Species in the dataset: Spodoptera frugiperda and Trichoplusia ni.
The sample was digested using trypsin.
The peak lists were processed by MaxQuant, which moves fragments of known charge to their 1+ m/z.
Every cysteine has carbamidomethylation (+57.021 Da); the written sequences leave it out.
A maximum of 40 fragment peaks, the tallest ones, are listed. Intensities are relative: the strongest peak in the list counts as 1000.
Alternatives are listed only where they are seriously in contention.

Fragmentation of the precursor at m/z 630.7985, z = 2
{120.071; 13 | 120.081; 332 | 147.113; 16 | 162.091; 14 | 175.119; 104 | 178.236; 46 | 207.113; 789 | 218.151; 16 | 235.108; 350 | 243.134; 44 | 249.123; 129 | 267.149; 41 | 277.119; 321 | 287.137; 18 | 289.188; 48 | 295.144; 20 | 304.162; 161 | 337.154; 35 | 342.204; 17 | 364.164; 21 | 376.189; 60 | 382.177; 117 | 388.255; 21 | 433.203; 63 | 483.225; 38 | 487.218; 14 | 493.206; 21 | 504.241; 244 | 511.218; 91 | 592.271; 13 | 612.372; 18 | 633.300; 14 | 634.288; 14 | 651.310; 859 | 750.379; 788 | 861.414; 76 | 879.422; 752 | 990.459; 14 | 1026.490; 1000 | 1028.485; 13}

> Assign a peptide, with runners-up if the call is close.
SFFEVFAEER
Assignment confidence: very strong
Other candidates: none in contention

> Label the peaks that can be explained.
1026.490 (y8), 651.310 (y5), 207.113 (a2), 750.379 (y6), 879.422 (y7), 235.108 (b2), 120.081 (imm F), 277.119 (internal FE), 504.241 (y4), 304.162 (y2), 249.123 (internal FE-CO), 382.177 (b3), 175.119 (y1), 511.218 (b4), 861.414 (y7-H2O), 433.203 (y3), 376.189 (internal FEV), 267.149 (internal FF-CO), 483.225 (a4), 364.164 (b3-H2O), 493.206 (b4-H2O), 295.144 (internal FF), 287.137 (y2-NH3), 633.300 (y5-H2O), 634.288 (y5-NH3), 487.218 (y4-NH3), 592.271 (b5-H2O)

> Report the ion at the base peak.
m/z 1026.490 is y8: the last 8 residues (FEVFAEER), charge 1+.

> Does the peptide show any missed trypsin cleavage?
Missed cleavages: none.

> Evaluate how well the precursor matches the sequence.
The theoretical value, m/z 630.7984, yields a relative error of +0.2 ppm.